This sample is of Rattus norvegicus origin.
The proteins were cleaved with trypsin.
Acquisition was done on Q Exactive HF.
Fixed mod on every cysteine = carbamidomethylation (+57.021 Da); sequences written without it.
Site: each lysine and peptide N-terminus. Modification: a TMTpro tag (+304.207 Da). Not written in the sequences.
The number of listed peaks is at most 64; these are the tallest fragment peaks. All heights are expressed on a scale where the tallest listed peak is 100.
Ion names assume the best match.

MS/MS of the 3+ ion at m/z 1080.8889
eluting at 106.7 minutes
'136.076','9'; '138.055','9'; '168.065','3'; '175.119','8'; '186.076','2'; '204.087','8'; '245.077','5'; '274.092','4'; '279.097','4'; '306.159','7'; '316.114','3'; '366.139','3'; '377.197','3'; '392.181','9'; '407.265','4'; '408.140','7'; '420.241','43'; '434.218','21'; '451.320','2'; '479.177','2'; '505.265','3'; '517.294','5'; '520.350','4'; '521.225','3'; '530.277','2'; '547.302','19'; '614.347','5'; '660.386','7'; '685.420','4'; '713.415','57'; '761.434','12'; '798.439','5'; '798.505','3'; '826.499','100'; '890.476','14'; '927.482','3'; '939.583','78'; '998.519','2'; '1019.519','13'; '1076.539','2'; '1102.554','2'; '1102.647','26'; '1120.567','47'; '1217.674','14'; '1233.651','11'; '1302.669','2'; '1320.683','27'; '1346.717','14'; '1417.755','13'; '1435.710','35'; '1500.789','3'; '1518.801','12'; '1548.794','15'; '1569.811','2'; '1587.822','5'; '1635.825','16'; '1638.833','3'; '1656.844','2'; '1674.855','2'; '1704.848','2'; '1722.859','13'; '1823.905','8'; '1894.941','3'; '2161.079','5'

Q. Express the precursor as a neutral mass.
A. The value is 3239.645 Da, the product of (m/z − 1.00728) and 3.

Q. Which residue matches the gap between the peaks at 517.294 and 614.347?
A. The difference is 97.053, which corresponds to proline (P), residue mass 97.053.

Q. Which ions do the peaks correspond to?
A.
175.119: y1 +R
306.159: y2 +M
377.197: y3 +A
434.218: y4 +G
547.302: y5 +L
660.386: y6 +I
761.434: y7 +T
890.476: y8 +E
1019.519: y9 +E
1120.567: y10 +T
1233.651: y11 +I
1320.683: y12 +S
1435.710: y13 +D
1548.794: y14 +L
1635.825: y15 +S
1722.859: y16 +S
1823.905: y17 +T
1894.941: y18 +A
420.241: b1 +D
517.294: b2 +P
614.347: b3 +P
713.415: b4 +V
826.499: b5 +I
939.583: b6 +L
1102.647: b7 +Y
1217.674: b8 +D
1346.717: b9 +E
1417.755: b10 +A
1518.801: b11 +T
530.277: y5-NH3
1102.554: y10-H2O
1302.669: y12-H2O
1704.848: y16-H2O
1500.789: b11-H2O
1587.822: b12-H2O
1674.855: b13-H2O
685.420: a4
798.505: a5
245.077: int DE
279.097: int YD
316.114: int DEA
392.181: int LYD
407.265: int PPVI
408.140: int YDE
479.177: int YDEA
505.265: int ILYD
520.350: int PPVIL
521.225: int LYDE
136.076: Imm-Y

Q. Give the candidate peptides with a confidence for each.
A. DPPVILYDEATSSLDSITEETILGAMR [99%]